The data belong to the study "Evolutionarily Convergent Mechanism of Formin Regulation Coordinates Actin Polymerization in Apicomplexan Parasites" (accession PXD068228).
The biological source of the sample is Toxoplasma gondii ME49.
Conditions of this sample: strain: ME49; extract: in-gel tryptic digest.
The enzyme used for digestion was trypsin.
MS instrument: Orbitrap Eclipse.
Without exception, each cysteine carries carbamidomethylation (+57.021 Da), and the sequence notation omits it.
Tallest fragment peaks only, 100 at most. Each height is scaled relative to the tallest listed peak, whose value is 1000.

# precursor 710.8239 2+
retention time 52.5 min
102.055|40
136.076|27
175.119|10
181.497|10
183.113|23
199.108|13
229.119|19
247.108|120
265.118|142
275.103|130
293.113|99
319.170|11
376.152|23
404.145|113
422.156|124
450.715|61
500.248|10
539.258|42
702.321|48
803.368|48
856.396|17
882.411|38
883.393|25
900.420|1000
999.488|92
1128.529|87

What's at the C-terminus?
Arginine, i.e. R.

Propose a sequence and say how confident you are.
EYEVPTYGYGSR, probability 99%

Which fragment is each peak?
ion	m/z
a1	102.055
imm. Y	136.076
y1	175.119
internal PT	199.108
internal EV	229.119
a2	265.118
b2-H2O	275.103
b2	293.113
y3	319.170
b3-H2O	404.145
b3	422.156
y8++	450.715
y9++	500.248
y5	539.258
y6	702.321
y7	803.368
y8-H2O	882.411
y8-NH3	883.393
y8	900.420
y9	999.488
y10	1128.529